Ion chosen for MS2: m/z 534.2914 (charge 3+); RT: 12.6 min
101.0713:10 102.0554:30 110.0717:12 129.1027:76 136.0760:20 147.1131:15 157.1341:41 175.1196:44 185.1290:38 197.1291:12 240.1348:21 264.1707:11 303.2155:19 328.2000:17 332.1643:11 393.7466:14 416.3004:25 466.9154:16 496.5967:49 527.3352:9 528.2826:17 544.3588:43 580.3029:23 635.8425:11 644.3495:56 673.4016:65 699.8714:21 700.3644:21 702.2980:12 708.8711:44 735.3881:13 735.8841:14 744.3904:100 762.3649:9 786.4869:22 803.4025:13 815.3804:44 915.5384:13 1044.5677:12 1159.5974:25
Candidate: IAEKDEEIEQLKR (almost certain, 99%)
Theoretical neutral mass: 1599.8468 Da
Mass error: +3.5 ppm
Explained intensity: 79%
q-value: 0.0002
Matched peaks:
* 175.1196 = y1
* 303.2155 = y2
* 416.3004 = y3
* 544.3588 = y4
* 673.4016 = y5
* 786.4869 = y6
* 393.7466 = y6^2+
* 1044.5677 = y8
* 1159.5974 = y9
* 580.3029 = y9^2+
* 644.3495 = y10^2+
* 708.8711 = y11^2+
* 744.3904 = y12^2+
* 496.5967 = y12^3+
* 185.1290 = b2
* 815.3804 = b7
* 527.3352 = y4-NH3
* 264.1707 = y4-NH3^2+
* 328.2000 = y5-H2O^2+
* 635.8425 = y10-NH3^2+
* 699.8714 = y11-H2O^2+
* 700.3644 = y11-NH3^2+
* 735.3881 = y12-H2O^2+
* 735.8841 = y12-NH3^2+
* 157.1341 = a2
* 528.2826 = parent-H2O^3+
* 101.0713 = Q immonium
* 102.0554 = E immonium

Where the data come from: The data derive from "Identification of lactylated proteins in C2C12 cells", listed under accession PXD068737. The specimen is from Mus musculus. The sample: strain: C2C12; material: cells; treatment: lactate; dose: 50 mM; extract: anti-lactyl-lysine immunoprecipitation. Proteolysis was carried out with trypsin. Run on Orbitrap Exploris 480, fragmented with HCD.